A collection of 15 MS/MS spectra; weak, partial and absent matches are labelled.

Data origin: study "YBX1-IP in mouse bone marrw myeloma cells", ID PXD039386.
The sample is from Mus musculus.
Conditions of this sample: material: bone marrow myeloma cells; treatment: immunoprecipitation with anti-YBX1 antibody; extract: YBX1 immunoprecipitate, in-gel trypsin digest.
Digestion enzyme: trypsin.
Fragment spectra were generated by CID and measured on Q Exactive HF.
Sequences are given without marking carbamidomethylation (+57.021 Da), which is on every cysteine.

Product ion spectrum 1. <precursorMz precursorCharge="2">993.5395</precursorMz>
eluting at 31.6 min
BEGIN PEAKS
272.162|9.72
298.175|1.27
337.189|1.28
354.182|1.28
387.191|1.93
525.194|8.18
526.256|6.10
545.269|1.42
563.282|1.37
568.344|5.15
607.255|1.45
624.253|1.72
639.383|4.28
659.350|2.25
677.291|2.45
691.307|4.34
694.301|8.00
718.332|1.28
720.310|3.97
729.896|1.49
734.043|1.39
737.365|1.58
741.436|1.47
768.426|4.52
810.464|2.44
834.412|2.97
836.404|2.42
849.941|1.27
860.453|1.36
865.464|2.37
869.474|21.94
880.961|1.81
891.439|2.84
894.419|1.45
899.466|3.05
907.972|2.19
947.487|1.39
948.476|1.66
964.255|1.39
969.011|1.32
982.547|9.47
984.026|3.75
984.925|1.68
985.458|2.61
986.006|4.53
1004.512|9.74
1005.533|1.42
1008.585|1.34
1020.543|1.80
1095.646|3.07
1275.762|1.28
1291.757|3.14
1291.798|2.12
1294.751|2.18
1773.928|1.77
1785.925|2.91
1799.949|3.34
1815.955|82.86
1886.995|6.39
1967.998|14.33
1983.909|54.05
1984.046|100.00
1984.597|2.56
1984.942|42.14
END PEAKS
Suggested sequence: VAPEEHPMLLTEAPLNPK
Assignment confidence: 90%
Also possible: -
Mods: none; Monoisotopic mass: 1985.0292 Da
Explained peaks:
mz,ion
1815.955,y16
869.474,y8
982.547,y9
1886.995,y17
526.256,b5
568.344,y5
768.426,y7
639.383,y6
1095.646,y10
899.466,y16-18^2+

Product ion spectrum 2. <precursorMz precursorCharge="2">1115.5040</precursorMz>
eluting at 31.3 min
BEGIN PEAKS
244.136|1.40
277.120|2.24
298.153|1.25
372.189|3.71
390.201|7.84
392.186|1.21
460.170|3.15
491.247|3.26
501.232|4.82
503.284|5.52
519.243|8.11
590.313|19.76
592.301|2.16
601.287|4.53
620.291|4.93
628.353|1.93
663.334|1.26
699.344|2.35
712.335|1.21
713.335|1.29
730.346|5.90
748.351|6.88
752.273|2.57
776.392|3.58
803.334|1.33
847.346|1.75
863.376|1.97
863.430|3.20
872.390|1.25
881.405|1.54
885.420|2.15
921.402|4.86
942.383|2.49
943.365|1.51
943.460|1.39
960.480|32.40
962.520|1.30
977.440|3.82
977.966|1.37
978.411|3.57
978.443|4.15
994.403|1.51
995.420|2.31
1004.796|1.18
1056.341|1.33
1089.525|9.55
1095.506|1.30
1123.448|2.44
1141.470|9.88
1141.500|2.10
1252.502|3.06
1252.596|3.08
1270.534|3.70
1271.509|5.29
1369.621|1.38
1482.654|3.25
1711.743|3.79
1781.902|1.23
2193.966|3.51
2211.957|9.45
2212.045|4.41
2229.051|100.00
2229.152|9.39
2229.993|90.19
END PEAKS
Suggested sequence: EFLETQDDYEPSWSLQDK
Assignment confidence: 99%
Also possible: -
Mods: none; Monoisotopic mass: 2228.9750 Da
Explained peaks:
mz,ion
2229.993,p
960.480,y8
590.313,y5
1141.470,b9
1089.525,y9
519.243,b4
390.201,b3
748.351,b6
730.346,b6-18
503.284,y4
620.291,b5
501.232,b4-18
977.440,y16^2+
1711.743,y14
372.189,b3-18
1270.534,b10
776.392,y6
978.411,b8
491.247,a4
1482.654,y12
863.430,y7
460.170,int. TQDD
1252.596,y10
1252.502,b10-18
1123.448,b9-18
699.344,int. PSWSLQ
277.120,b2
592.301,a5
863.376,b7
943.460,y8-17

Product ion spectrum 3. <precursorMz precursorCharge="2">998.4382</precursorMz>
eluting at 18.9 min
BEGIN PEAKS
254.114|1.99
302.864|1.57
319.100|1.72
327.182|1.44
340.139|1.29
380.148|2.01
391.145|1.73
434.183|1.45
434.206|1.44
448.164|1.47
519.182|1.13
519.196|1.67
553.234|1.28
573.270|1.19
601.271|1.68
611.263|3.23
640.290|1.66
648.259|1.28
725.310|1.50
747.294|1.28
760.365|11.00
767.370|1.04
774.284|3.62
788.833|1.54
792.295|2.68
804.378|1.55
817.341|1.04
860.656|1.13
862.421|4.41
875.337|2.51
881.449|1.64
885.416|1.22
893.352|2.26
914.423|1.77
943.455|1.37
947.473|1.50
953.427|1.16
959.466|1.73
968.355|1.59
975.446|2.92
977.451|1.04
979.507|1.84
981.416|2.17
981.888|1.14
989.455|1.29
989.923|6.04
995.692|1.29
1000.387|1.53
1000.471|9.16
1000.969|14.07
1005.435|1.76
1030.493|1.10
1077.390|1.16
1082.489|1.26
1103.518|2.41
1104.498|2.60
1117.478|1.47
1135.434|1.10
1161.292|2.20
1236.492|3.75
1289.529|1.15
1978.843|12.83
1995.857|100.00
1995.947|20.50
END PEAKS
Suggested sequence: ACTGESWTQNTPNECIK
Assignment confidence: 90%
Also possible: -
Mods: only the fixed ones; Monoisotopic mass: 1994.8462 Da
Explained peaks:
mz,ion
1995.857,p
760.365,y6
989.923,p-17^2+
1236.492,b11
774.284,b7-18
975.446,y8
792.295,b7
875.337,b8-18
1103.518,y9
893.352,b8
519.182,b5
1135.434,b10

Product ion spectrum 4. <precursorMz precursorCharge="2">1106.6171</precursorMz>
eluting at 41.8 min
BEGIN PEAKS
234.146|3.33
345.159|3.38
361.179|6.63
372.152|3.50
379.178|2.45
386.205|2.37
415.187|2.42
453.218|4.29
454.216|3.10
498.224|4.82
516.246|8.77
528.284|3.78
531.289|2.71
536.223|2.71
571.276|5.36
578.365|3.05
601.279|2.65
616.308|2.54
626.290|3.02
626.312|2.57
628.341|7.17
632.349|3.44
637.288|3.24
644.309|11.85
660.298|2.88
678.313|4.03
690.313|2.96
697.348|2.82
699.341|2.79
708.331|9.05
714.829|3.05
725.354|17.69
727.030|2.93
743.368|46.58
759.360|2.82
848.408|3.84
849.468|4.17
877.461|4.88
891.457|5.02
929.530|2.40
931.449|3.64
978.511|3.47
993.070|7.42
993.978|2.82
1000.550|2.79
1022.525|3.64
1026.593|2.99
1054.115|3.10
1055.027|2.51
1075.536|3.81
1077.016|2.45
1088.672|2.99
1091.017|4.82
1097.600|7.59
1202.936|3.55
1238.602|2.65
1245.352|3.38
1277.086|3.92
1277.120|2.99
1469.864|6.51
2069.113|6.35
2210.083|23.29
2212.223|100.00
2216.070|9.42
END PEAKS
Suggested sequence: AASQGTQVPTVTEGVAAALLLSK
Assignment confidence: 60%
Also possible: -
Explained peaks:
mz,ion
2212.223,p
743.368,b8
725.354,b8-18
644.309,b7
516.246,b6
1097.600,p-18^2+
1469.864,y15
498.224,b6-18
1022.525,b11-18
234.146,y2
626.290,b7-18
616.308,a7
415.187,b5
386.205,int. GTQV

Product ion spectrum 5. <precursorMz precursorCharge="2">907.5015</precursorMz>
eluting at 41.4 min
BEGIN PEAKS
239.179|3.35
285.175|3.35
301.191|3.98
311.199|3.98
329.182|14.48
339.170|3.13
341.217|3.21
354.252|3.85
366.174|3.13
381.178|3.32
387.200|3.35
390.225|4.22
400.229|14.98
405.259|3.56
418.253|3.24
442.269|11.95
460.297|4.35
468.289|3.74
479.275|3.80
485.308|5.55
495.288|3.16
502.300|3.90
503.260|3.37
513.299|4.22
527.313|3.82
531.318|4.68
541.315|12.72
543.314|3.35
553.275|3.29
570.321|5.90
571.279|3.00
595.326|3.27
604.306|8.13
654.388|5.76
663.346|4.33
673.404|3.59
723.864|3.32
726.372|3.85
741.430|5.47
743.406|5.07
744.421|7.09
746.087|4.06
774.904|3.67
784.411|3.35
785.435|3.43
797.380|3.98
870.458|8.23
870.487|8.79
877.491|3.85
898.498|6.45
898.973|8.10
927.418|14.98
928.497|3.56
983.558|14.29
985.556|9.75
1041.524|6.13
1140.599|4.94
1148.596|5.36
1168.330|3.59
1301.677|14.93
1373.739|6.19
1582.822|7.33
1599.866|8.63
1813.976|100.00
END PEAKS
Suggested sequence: TLNLAGNFLESLSGLHK
Assignment confidence: 99%
Also possible: -
Mods: none; Monoisotopic mass: 1812.9734 Da
Explained peaks:
mz,ion
1813.976,p
1301.677,y12
329.182,b3
983.558,y9
541.315,y5
442.269,b4
1599.866,y15
870.458,y8
898.973,p-17^2+
1582.822,y15-17
898.498,p-18^2+
570.321,b6
654.388,y6
485.308,a5
741.430,y7
743.406,y14^2+
513.299,b5
301.191,a3
341.217,int. LNL
495.288,b5-18

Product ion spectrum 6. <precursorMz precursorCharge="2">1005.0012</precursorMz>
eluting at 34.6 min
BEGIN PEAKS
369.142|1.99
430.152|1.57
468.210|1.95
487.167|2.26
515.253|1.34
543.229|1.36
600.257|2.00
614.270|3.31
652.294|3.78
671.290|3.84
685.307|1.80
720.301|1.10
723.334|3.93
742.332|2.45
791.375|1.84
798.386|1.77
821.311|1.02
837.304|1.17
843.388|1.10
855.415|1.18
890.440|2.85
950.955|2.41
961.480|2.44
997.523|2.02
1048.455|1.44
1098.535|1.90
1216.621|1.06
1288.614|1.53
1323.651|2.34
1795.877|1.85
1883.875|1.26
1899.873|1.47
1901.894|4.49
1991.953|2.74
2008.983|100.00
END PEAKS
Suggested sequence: [Gln->pyro-Glu]-QEQVTTAVAHAVEQQMQK
Assignment confidence: 90%
Also possible: -
Mods: cyclisation to pyroglutamate on the N-terminus; Monoisotopic mass: 2007.9684 Da
Explained peaks:
mz,ion
2008.983,p
723.334,b7-18
652.294,b6-18
890.440,y7
961.480,y8
369.142,b3
468.210,b4
1098.535,y9
791.375,y6

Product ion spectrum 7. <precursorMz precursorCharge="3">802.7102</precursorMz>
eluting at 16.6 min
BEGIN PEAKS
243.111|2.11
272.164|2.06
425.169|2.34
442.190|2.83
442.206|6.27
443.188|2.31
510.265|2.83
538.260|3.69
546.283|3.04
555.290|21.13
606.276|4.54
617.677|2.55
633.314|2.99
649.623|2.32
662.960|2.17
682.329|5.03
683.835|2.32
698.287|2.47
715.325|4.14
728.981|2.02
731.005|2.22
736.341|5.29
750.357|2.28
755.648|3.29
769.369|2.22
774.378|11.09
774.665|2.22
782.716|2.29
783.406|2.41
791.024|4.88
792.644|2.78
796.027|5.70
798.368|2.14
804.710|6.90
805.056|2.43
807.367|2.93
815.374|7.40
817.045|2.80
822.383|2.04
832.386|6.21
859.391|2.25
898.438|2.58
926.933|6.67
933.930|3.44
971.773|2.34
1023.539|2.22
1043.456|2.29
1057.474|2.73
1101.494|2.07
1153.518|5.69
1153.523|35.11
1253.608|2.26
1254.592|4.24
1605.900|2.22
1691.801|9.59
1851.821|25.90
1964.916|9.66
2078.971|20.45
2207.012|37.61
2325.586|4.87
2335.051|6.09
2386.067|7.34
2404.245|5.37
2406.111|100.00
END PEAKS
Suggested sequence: AQQNLCSGPSPLPPEHSGTEGSR
Assignment confidence: 90%
Also possible: -
Mods: only the fixed ones; Monoisotopic mass: 2405.1030 Da
Explained peaks:
mz,ion
2406.111,p
2207.012,y21
1153.523,y11
1851.821,y18
555.290,b5
2078.971,y20
774.378,y15^2+
1964.916,y19
1691.801,y17
442.206,b4
2335.051,y22
736.341,y21^3+
682.329,y13^2+
606.276,y6
715.325,b6
538.260,b5-17
698.287,b6-17
1043.456,b10
1253.608,b12
243.111,int. QN

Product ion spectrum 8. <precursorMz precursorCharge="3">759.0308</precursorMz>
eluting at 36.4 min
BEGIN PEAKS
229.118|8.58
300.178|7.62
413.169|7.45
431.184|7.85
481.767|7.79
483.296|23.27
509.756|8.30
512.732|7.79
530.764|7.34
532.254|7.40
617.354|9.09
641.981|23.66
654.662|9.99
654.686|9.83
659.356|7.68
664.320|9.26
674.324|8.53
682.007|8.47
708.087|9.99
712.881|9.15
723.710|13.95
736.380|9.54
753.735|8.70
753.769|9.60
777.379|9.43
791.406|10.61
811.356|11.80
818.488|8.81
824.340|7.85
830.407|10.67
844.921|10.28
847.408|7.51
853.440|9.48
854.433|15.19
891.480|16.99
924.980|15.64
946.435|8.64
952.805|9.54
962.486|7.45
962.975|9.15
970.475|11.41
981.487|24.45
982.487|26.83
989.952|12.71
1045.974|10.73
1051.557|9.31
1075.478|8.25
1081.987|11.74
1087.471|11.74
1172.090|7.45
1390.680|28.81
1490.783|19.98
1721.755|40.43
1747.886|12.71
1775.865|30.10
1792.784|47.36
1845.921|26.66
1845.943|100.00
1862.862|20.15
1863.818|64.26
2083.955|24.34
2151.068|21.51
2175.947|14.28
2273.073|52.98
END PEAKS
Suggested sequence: LANLAATICSWEDDVSHSSAK
Assignment confidence: 90%
Also possible: -
Mods: only the fixed ones; Monoisotopic mass: 2274.0587 Da
Explained peaks:
mz,ion
1863.818,y17
1792.784,y16
1721.755,y15
483.296,b5
1045.974,y19^2+
830.407,y8

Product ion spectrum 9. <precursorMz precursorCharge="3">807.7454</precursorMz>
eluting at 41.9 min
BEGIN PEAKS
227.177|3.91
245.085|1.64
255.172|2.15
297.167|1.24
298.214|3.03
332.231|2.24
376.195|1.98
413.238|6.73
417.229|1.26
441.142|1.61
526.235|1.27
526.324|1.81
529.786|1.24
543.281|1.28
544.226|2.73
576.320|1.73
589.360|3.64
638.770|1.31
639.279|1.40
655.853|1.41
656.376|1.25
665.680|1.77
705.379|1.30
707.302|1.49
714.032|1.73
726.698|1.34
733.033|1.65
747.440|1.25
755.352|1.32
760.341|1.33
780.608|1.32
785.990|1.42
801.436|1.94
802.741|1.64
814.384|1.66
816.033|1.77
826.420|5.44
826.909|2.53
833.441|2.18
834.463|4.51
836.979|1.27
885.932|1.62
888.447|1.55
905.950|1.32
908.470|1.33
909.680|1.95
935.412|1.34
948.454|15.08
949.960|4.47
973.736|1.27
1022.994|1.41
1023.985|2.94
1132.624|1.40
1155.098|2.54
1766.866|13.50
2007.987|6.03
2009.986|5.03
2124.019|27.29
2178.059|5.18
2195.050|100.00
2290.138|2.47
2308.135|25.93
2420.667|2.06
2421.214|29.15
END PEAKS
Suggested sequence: ILADLEDYLNELWEDKEGKK
Assignment confidence: 99%
Also possible: -
Mods: none; Monoisotopic mass: 2420.2111 Da
Explained peaks:
mz,ion
2195.050,y18
2421.214,p
2124.019,y17
2308.135,y19
948.454,y15^2+
1766.866,y14
413.238,b4
826.420,y13^2+
2178.059,y18-17
227.177,b2
589.360,y5
298.214,b3
2290.138,y19-18
332.231,y3
833.441,y7
526.324,b5
417.229,y7^2+

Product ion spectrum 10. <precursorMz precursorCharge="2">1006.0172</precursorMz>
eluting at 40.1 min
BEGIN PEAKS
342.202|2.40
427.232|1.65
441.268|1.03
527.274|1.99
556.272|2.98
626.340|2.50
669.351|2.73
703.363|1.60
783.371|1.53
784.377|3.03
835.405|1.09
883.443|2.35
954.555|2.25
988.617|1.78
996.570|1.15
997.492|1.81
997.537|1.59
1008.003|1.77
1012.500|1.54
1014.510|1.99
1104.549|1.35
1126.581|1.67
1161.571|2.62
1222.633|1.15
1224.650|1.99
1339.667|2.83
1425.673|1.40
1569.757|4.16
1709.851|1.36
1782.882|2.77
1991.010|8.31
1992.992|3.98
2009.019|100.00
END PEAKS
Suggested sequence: EVLVFDFGSEVYVWHGK
Assignment confidence: 90%
Also possible: -
Mods: none; Monoisotopic mass: 2009.9887 Da
Explained peaks:
mz,ion
1782.882,y15
1161.571,y10
626.340,y5
342.202,b3
883.443,y15-17^2+
527.274,y4
997.492,p-17^2+
703.363,b6
1104.549,y9
835.405,y14^2+
441.268,b4

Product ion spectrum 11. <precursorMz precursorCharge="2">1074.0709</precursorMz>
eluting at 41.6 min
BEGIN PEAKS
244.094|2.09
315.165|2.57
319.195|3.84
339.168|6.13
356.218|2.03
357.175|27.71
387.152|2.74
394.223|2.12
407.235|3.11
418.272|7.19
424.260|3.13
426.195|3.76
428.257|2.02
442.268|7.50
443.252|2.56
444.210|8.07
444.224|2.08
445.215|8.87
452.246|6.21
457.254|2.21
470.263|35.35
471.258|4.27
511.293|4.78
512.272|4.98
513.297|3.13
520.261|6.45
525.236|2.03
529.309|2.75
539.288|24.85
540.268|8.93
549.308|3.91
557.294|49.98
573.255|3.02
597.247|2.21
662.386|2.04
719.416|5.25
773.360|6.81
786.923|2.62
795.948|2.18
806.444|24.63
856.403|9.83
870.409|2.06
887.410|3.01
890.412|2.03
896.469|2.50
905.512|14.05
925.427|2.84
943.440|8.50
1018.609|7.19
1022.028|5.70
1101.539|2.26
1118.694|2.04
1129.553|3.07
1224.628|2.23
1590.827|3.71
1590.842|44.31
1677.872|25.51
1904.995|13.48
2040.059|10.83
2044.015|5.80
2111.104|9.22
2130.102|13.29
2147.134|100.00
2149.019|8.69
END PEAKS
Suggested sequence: EINLSPDSSSVIVSGLMVATK
Assignment confidence: 99%
Also possible: -
Mods: none; Monoisotopic mass: 2146.1191 Da
Explained peaks:
mz,ion
2147.134,p
557.294,b5
1590.842,y16
470.263,b4
357.175,b3
1677.872,y17
539.288,b5-18
806.444,y8
905.512,y9
1904.995,y19
856.403,b8
540.268,b5-17
943.440,b9
442.268,a4
418.272,y4
1018.609,y10
452.246,b4-18
339.168,b3-18
719.416,y7
549.308,y5
319.195,y3
1129.553,b11
573.255,int. PDSSSV
925.427,b9-18
387.152,int. SPDS
786.923,y16-18^2+
315.165,int. NLS
1101.539,a11
1224.628,b12-18
662.386,y6

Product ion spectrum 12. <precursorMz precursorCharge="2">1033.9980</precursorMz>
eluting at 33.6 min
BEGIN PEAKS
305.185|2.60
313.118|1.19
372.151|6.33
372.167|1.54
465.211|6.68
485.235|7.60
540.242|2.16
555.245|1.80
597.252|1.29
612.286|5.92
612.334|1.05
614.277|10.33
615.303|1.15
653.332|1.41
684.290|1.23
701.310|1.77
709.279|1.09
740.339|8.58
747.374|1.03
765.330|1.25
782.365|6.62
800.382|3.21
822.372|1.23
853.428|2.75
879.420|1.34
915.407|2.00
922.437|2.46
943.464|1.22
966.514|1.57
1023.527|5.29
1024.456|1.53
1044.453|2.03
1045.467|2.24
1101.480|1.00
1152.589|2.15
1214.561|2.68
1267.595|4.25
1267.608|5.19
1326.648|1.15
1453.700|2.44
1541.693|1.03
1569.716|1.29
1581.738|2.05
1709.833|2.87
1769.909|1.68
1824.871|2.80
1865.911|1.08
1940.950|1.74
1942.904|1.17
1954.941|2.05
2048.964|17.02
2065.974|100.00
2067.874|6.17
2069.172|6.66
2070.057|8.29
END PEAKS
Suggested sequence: NQELESVDEGLLQFCASK
Assignment confidence: 99%
Also possible: -
Mods: only the fixed ones; Monoisotopic mass: 2065.9626 Da
Explained peaks:
mz,ion
614.277,b5
740.339,y6
485.235,b4
465.211,y4
782.365,b7-18
372.151,b3
612.286,y5
1023.527,y9
1267.595,y11
800.382,b7
1824.871,y16
853.428,y7
1214.561,b11
305.185,y3
1453.700,y13
1152.589,y10
1044.453,b9
915.407,b8
701.310,b6
966.514,y8
597.252,b5-17
684.290,b6-17
1101.480,b10

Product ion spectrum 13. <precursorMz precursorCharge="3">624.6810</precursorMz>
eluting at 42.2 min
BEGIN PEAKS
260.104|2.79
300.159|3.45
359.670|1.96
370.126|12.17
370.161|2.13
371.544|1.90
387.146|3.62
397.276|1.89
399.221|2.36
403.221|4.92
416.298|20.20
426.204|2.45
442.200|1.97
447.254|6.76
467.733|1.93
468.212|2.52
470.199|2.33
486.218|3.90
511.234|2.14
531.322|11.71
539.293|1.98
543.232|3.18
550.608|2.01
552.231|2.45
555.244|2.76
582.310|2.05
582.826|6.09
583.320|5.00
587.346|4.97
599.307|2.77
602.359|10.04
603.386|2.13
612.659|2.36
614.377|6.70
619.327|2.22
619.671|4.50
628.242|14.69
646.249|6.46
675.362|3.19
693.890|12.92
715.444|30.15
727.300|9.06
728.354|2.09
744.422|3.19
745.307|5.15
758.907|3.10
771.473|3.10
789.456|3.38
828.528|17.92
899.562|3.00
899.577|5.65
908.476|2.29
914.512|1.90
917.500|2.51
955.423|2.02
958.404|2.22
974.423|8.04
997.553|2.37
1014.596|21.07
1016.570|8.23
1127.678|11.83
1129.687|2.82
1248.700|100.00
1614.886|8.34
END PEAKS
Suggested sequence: QEEVCVIDALLADIRK
Assignment confidence: 90%
Also possible: -
Mods: only the fixed ones; Monoisotopic mass: 1870.9822 Da
Explained peaks:
mz,ion
715.444,y6
1014.596,y9
416.298,y3
828.528,y7
628.242,b5-18
693.890,y12^2+
370.126,b3-17
1127.678,y10
531.322,y4
602.359,y5
727.300,b6-18
1614.886,y14
646.249,b5
745.307,b6
486.218,b4
387.146,b3
899.562,y8
260.104,int. VC
468.212,b4-18
997.553,y9-17
399.221,int. VIDA
955.423,b8-18

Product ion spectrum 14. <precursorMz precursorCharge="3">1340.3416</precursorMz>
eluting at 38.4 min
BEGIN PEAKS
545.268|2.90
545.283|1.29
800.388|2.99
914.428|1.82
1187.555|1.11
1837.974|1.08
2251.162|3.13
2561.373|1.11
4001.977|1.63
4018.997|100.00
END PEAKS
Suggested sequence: SHNSLSSGSSLSDEAPVLPNTTPDLLLVTTANPSAPGTDR
Assignment confidence: 60%
Also possible: -
Explained peaks:
mz,ion
4018.997,p
2251.162,y22
800.388,y8
545.268,y5
914.428,y9
1187.555,y12
1837.974,y18

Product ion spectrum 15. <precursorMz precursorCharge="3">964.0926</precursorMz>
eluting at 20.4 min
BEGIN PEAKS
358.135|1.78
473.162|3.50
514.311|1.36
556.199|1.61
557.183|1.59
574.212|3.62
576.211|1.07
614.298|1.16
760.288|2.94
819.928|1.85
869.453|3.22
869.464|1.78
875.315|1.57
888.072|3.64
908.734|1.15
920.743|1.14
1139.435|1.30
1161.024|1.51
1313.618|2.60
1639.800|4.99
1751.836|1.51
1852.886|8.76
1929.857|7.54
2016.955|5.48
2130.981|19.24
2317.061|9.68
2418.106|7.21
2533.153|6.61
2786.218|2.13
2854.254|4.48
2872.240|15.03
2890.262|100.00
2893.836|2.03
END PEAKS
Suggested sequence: NDQDTWDYTNPNLSGQGDPGSNPNKR
Assignment confidence: 90%
Also possible: -
Mods: none; Monoisotopic mass: 2889.2550 Da
Explained peaks:
mz,ion
2890.262,p
2130.981,y20
2317.061,y21
1852.886,y18
2418.106,y22
2533.153,y23
574.212,b5
473.162,b4
760.288,b6
1313.618,y13
869.464,y8
358.135,b3
556.199,b5-18
557.183,b5-17
875.315,b7
1751.836,y17
514.311,y4
1139.435,b9